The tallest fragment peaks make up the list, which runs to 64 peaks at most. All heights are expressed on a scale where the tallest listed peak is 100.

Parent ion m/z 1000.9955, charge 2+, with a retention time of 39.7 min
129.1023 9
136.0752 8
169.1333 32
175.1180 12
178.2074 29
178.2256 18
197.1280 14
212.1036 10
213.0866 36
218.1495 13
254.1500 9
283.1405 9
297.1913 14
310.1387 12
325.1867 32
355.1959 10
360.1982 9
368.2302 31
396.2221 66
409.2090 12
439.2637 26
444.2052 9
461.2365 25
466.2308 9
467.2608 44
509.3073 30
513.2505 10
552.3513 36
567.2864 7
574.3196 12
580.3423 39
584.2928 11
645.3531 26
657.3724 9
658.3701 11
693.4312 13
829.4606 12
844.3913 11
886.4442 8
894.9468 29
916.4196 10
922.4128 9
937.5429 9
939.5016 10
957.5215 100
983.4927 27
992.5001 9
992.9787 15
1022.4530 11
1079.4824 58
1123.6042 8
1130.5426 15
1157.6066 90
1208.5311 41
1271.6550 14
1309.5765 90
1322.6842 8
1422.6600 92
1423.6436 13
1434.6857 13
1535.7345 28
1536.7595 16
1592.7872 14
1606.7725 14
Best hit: PDPVGTYNPAC(+57.02)ALALNEAK
ID confidence: 0.99
Mods: carbamidomethylation on C11 | Chemical formula: C87H137N23O29S | Monoisotopic mass: 1999.9673 Da | Precursor mass error: +4.6 ppm
Explained peaks:
129.10,y1-H2O
136.08,imm(Y)
213.09,b2
218.15,y2
254.15,internal-PVG
283.14,internal-NPA
310.14,b3
355.20,internal-PVGT
409.21,b4
444.21,y4-NH3
461.24,y4
466.23,b5
513.25,internal-PAC(+57.02)AL
567.29,b6
574.32,y5
584.29,internal-PAC(+57.02)ALA
645.35,y6
829.46,y8
844.39,b8
886.44,y17-NH3++
894.95,y17++
992.50,parent-NH3++
1157.61,y11
1271.66,y12
1434.69,y13
1535.73,y14
1536.76,y14 isotope
1592.79,y15

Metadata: The sample: run type: standard; material: synthetic tryptic peptide pool. Instrument and fragmentation method: Orbitrap Fusion ETD, HCD. No biological sample was used; the peptides were synthesised.